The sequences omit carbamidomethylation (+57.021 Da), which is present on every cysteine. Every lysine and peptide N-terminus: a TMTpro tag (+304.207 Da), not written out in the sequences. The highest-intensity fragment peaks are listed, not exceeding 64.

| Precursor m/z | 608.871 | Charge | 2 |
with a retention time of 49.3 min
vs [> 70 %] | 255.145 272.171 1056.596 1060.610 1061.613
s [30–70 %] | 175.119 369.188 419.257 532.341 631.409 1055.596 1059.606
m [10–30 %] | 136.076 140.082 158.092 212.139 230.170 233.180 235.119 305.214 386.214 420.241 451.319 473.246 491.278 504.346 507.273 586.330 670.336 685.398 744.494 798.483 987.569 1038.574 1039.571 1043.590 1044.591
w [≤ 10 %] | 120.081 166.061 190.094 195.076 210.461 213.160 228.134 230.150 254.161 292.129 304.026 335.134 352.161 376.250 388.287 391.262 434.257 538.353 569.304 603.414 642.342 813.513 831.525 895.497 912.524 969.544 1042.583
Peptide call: NIVLSNPR
Est. probability: 0.99
Also possible: none in contention
Elemental formula: C47[13C]7H94N14[15N]2O15; Share of listed intensity explained: 47%; Bonds covered: 7 of 7; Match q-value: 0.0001; Protein: Enoyl-CoA hydratase domain-containing protein 3, mitochondrial (Echdc3, Q3MIE0); Residues: 58-65; Precursor neutral mass: 1215.727 Da; Residues the ladder does not order: none
Interpreted peaks: 158.092 (y1-17) | 175.119 (y1) | 213.160 (int. IV) | 254.161 (y2-18) | 255.145 (y2-17) | 272.171 (y2) | 305.214 (whole tag) | 369.188 (y3-17) | 386.214 (y3) | 391.262 (a1) | 419.257 (b1) | 473.246 (y4) | 504.346 (a2) | 532.341 (b2) | 569.304 (y5-17) | 586.330 (y5) | 603.414 (a3) | 631.409 (b3) | 685.398 (y6) | 744.494 (b4) | 798.483 (y7) | 813.513 (b5-18) | 831.525 (b5)

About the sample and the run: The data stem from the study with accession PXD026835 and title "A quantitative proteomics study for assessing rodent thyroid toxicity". The sample is from Rattus norvegicus. Sample details: strain: Wistar (RjHan:WI), male; material: liver; fraction: 2. The protease here was trypsin. Instrument and fragmentation method: Q Exactive HF, HCD.